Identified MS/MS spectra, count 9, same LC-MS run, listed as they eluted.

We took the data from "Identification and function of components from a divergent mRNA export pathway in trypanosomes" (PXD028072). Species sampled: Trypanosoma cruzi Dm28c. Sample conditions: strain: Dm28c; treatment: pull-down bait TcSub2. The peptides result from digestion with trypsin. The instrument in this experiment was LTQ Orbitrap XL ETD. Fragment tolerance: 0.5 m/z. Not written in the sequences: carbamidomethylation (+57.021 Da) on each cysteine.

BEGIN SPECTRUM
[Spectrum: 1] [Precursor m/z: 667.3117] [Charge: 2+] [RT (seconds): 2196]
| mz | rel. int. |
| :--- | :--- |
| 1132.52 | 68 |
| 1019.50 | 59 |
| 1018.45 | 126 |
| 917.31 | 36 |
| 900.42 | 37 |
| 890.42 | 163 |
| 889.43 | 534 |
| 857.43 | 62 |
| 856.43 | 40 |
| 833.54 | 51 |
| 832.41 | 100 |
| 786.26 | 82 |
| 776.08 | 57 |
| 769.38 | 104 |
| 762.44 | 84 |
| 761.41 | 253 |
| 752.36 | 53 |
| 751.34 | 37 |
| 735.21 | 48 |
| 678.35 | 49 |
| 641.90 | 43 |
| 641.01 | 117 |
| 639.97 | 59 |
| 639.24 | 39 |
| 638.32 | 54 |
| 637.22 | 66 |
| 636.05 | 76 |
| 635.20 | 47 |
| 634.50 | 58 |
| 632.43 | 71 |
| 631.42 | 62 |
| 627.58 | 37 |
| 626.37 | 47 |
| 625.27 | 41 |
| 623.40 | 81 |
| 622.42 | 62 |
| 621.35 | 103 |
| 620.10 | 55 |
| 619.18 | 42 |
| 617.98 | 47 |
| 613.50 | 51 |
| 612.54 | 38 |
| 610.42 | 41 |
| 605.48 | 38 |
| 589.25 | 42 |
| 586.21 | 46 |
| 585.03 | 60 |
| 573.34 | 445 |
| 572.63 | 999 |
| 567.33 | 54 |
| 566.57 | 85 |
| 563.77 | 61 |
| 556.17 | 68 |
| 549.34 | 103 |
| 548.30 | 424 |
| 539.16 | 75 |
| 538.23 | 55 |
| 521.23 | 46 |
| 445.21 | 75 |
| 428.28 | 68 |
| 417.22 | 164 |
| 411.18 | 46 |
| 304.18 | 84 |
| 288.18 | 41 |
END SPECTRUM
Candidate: SNNEGANVMLER
Estimated probability: 99%
Could also be: none
Assignments: a3 = 288.18; y2 = 304.18; y3 = 417.22; y4 = 548.30; y4 isotope = 549.34; b6-NH3 = 556.17; b6 = 573.34; y6 = 761.41; y6 isotope = 762.44; b8-NH3 = 769.38; b8 = 786.26; y7 = 832.41; y7 isotope = 833.54; y8 = 889.43; y8 isotope = 890.42; b9-NH3 = 900.42; b9 = 917.31; y9 = 1018.45; y9 isotope = 1019.50; y10 = 1132.52

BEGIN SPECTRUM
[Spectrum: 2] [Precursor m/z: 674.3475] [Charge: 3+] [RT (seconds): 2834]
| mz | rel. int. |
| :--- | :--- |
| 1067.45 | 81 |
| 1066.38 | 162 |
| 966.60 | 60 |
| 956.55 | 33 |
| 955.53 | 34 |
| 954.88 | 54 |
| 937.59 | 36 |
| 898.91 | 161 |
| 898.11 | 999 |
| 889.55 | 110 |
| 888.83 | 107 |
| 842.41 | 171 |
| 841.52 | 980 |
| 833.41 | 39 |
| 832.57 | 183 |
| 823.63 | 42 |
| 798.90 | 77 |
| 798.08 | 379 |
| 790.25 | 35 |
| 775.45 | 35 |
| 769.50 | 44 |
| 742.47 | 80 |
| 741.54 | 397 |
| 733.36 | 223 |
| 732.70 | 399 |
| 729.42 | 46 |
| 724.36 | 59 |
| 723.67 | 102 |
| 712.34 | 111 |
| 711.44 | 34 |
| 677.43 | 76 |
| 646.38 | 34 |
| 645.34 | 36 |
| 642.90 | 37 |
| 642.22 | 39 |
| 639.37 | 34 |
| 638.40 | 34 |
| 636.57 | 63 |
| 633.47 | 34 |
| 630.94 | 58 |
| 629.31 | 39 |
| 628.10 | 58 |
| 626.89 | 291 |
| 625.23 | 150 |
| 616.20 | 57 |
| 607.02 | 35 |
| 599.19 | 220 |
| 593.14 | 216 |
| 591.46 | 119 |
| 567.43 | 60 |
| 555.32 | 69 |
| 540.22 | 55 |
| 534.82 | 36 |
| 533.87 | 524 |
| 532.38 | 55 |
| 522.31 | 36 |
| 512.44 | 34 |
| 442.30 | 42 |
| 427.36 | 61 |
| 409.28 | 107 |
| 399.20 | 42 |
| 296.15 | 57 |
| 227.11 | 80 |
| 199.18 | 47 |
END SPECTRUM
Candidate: LLLSLQTADPQESPEHSR
Estimated probability: 99%
Could also be: none
Assignments: a2 = 199.18; b2 = 227.11; y3 = 399.20; b4-H2O = 409.28; b4 = 427.36; b5-H2O = 522.31; y9++ = 533.87; b5 = 540.22; y10++ = 591.46; y16+++ = 599.19; y5 = 625.23; y11++ = 626.89; y12++ = 677.43; y6 = 712.34; y13++ = 741.54; b7 = 769.50; y14++ = 798.08; y15-H2O++ = 832.57; y15++ or y7 = 841.52; y16-H2O++ = 888.83; y16++ = 898.11; b9 = 955.53; y9 = 1066.38; y9 isotope = 1067.45

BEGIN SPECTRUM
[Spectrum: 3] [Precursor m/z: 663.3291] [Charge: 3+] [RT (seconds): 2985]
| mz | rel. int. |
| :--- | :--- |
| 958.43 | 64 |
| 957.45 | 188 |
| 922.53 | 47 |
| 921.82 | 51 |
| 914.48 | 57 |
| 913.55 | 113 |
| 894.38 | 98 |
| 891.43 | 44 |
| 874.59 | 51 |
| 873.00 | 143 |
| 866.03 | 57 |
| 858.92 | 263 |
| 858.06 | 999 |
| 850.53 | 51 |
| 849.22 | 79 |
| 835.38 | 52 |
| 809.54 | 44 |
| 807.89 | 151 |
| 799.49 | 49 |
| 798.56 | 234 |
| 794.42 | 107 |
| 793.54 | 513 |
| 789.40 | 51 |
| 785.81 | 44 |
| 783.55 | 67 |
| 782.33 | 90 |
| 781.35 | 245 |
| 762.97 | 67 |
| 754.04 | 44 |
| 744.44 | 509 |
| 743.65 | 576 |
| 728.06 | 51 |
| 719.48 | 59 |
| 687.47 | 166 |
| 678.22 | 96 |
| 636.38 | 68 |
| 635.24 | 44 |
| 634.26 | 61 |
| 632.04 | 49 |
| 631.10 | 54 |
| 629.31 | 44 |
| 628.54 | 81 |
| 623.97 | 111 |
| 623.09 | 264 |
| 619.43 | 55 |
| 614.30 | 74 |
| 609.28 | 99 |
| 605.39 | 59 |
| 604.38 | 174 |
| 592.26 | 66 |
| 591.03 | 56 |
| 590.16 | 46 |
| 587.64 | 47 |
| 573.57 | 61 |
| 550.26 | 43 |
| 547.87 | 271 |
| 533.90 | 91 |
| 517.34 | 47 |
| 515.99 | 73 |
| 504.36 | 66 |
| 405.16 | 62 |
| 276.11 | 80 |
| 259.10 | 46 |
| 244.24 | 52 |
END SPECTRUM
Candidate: MTRPAADVDHLFTSAMPK
Estimated probability: 99%
Could also be: none
Assignments: y2 = 244.24; b10++ = 547.87; b11++ = 604.38; b6 = 628.54; y6 = 634.26; b12++ = 678.22; y7 = 781.35; y7 isotope = 782.33; b15-H2O++ = 798.56; b16++ = 873.00; y8 = 894.38; b9 = 957.45; b9 isotope = 958.43

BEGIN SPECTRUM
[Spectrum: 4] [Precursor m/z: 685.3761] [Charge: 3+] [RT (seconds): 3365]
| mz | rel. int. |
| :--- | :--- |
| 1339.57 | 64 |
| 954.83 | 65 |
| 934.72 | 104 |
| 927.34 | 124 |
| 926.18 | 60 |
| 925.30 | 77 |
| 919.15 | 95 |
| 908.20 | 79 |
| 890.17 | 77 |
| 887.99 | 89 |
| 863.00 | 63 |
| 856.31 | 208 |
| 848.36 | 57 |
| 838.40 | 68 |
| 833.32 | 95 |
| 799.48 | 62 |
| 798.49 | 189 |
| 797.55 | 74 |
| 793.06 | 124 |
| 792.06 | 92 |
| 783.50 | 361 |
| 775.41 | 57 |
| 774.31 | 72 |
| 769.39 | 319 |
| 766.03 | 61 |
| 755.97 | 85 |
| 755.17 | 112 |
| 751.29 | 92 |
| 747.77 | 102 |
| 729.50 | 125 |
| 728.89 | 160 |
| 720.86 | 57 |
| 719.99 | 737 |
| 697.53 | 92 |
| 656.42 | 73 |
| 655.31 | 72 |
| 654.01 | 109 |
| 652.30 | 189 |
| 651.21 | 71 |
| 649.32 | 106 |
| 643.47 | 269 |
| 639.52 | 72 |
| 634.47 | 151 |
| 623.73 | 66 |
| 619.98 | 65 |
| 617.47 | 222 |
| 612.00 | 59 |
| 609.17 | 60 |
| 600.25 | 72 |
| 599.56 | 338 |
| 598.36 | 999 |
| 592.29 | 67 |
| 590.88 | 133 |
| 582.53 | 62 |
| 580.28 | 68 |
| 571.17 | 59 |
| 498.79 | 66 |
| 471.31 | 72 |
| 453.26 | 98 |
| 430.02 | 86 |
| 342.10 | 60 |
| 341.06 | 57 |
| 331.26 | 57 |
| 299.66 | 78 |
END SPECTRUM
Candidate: SVAGGVGGALSPSSETVPGILAK
Estimated probability: 90%
Could also be: none
Assignments: y6++ = 299.66; y3 = 331.26; b6-H2O = 453.26; b6 = 471.31; y6-H2O = 580.28; y12-H2O++ = 590.88; y6 = 598.36; b15-H2O++ = 619.98; y13-H2O++ = 634.47; y13++ = 643.47; b9 = 656.42; y7 = 697.53; b17-H2O++ = 719.99; b17++ = 728.89; b10-H2O = 751.29; y16-H2O++ = 755.17; b10 = 769.39; y17-H2O++ = 783.50; y8 = 798.49; y8 isotope = 799.48; b11-H2O = 838.40; b11 = 856.31; b21++ = 919.15; y9 = 927.34; y21++ = 934.72; b16-H2O = 1339.57

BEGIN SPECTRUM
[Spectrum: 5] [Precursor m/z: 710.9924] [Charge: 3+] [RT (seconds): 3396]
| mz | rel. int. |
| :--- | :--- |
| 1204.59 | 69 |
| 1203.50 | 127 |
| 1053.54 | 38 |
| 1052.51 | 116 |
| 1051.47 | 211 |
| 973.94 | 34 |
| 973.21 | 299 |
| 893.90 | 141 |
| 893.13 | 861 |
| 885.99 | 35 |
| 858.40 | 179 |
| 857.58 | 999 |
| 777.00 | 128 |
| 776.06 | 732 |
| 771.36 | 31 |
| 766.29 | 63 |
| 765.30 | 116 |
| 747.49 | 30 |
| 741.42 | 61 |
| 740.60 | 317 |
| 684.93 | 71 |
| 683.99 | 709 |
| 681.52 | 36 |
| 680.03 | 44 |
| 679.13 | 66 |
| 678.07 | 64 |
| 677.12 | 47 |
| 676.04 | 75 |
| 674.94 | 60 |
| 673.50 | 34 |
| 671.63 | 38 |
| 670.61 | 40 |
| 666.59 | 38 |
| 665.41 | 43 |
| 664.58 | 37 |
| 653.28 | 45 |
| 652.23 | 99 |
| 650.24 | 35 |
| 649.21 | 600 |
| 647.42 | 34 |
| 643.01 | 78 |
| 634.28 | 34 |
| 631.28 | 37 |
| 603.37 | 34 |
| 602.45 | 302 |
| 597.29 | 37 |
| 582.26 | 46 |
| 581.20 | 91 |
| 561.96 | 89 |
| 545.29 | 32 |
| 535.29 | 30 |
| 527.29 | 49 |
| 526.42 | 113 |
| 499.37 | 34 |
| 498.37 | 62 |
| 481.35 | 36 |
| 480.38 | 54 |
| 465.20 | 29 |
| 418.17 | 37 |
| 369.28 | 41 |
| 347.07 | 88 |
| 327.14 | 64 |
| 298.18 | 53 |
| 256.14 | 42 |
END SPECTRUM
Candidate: DACAYALYPYDACLSHLK
Estimated probability: 90%
Could also be: none
Assignments: b3 = 347.07; b4 = 418.17; b5 = 581.20; b5 isotope = 582.26; y5 = 597.29; y10++ = 602.45; b6-H2O = 634.28; y16+++ = 649.21; b6 = 652.23; b6 isotope = 653.28; y11++ = 683.99; y12++ = 740.60; b7 = 765.30; b7 isotope = 766.29; y13++ = 776.06; y14++ = 857.58; y15++ = 893.13; y16++ = 973.21; y10 = 1203.50; y10 isotope = 1204.59

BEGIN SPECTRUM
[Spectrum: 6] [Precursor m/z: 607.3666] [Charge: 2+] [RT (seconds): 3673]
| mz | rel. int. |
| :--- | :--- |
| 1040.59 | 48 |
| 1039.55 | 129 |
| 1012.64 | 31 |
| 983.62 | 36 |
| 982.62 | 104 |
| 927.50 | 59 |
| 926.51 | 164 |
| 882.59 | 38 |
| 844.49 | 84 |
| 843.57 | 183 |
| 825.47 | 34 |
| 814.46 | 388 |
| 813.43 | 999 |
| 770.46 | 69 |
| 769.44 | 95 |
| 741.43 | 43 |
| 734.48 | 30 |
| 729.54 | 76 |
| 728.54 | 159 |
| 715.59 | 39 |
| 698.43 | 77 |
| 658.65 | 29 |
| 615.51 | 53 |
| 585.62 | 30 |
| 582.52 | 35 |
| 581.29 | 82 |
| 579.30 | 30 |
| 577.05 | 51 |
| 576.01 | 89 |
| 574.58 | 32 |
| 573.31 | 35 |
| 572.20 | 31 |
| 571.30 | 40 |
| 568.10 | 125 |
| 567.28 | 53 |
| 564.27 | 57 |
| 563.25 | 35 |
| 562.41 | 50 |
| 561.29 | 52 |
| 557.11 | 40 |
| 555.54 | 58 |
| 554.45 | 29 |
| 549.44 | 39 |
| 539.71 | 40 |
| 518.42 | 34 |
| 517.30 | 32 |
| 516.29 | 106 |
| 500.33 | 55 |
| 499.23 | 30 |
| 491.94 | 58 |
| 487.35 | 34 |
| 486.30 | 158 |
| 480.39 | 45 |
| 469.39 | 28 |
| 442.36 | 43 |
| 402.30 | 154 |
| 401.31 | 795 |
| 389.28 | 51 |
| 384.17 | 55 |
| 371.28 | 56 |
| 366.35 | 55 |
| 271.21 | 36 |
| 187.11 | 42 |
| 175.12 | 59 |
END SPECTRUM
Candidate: TIRDLVDLLR
Estimated probability: 99%
Could also be: none
Assignments: y1 = 175.12; a2 = 187.11; y2-NH3 = 271.21; b3 = 371.28; y3 = 401.31; y3 isotope = 402.30; b4-NH3 = 469.39; b4 = 486.30; b4 isotope = 487.35; y8++ = 500.33; y4 = 516.29; y4 isotope = 517.30; b5-H2O = 581.29; y5 = 615.51; b6 = 698.43; y6 = 728.54; y6 isotope = 729.54; b7 = 813.43; b7 isotope = 814.46; y7-H2O = 825.47; y7 = 843.57; y7 isotope = 844.49; b8 = 926.51; b8 isotope = 927.50; y8-NH3 = 982.62; y8-NH3 isotope = 983.62; b9 = 1039.55; b9 isotope = 1040.59

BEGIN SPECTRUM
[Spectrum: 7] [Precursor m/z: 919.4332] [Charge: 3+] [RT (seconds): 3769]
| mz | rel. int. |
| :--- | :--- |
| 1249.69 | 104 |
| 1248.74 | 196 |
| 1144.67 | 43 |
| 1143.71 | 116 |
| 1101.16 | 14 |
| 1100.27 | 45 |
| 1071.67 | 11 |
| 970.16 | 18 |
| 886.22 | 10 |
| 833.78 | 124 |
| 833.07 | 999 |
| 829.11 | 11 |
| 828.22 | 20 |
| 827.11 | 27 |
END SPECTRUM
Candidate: FIPISGWQGDNMIDKSENMPWYK
Estimated probability: 90%
Could also be: none
Assignments: y21+++ = 833.07; y18++ = 1100.27; y19++ = 1143.71; y21++ = 1248.74

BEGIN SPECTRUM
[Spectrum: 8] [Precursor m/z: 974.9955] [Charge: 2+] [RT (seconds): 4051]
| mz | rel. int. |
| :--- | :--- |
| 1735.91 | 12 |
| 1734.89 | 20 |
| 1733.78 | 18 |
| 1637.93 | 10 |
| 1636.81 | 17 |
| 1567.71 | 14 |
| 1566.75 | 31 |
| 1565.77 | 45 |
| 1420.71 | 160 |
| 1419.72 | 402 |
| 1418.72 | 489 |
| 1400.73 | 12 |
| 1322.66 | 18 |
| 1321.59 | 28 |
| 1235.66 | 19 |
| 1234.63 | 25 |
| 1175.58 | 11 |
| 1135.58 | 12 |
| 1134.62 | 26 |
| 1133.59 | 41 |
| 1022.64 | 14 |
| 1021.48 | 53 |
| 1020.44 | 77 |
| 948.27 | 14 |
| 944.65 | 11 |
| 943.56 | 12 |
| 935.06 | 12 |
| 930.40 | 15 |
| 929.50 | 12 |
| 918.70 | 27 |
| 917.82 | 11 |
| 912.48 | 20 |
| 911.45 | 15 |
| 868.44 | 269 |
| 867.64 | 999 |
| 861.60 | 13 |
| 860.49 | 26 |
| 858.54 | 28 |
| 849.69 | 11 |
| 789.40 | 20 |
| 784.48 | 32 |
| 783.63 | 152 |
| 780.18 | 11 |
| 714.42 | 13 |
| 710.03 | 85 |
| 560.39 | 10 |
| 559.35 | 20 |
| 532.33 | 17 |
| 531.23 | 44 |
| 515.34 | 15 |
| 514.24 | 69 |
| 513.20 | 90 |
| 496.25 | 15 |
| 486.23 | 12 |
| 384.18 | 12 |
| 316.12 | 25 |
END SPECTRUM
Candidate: NTPAFPSTLCATEWLIK
Estimated probability: 99%
Could also be: none
Assignments: b5-H2O = 513.20; b5 = 531.23; b5 isotope = 532.33; y4 = 559.35; y12++ = 710.03; y13++ = 783.63; y6 = 789.40; y15-H2O++ = 858.54; y7 = 860.49; y7 isotope = 861.60; y15++ = 867.64; b9-H2O = 911.45; b9 = 929.50; y8 = 1020.44; y8 isotope = 1021.48; y9 = 1133.59; y9 isotope = 1134.62; y10 = 1234.63; y10 isotope = 1235.66; y11 = 1321.59; y11 isotope = 1322.66; y12 = 1418.72; y12 isotope = 1419.72; y13 = 1565.77; y13 isotope = 1566.75

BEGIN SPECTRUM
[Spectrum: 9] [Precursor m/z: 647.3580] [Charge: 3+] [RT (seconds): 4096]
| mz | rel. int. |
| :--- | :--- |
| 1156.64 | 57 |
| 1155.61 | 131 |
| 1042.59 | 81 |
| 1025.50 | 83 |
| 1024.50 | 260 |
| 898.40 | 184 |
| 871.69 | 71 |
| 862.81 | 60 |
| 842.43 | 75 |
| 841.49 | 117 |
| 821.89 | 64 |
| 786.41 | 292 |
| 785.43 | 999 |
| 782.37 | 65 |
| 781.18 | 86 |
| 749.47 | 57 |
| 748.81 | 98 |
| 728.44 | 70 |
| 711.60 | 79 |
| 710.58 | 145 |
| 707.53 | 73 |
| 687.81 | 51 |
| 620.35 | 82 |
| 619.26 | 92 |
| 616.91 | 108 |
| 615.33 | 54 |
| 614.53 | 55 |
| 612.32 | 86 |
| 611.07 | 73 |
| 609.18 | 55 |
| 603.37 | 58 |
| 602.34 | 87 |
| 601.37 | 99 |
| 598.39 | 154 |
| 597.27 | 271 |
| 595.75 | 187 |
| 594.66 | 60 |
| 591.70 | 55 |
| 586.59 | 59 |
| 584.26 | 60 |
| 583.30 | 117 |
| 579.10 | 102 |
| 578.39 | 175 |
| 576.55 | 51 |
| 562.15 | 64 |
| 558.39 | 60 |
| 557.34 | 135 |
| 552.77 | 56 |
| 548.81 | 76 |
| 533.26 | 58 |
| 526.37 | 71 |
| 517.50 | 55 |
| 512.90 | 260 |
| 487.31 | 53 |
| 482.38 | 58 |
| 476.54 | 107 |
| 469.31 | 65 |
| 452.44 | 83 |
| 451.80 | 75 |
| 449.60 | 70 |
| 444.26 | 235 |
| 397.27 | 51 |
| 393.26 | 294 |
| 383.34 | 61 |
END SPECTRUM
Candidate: VVVVEMAVASGLPMIPEAK
Estimated probability: 99%
Could also be: none
Assignments: y7++ = 393.26; b4 = 397.27; y4 = 444.26; b11-H2O++ or y10-H2O++ = 512.90; b5 = 526.37; y5 = 557.34; y5 isotope = 558.39; b12++ = 578.39; b7 = 728.44; b15++ = 748.81; y7 = 785.43; y7 isotope = 786.41; y16++ = 821.89; y17++ = 871.69; y8 or b9 = 898.40; b11-H2O or y10-H2O = 1024.50; y10 or b11 = 1042.59; b12 = 1155.61; b12 isotope = 1156.64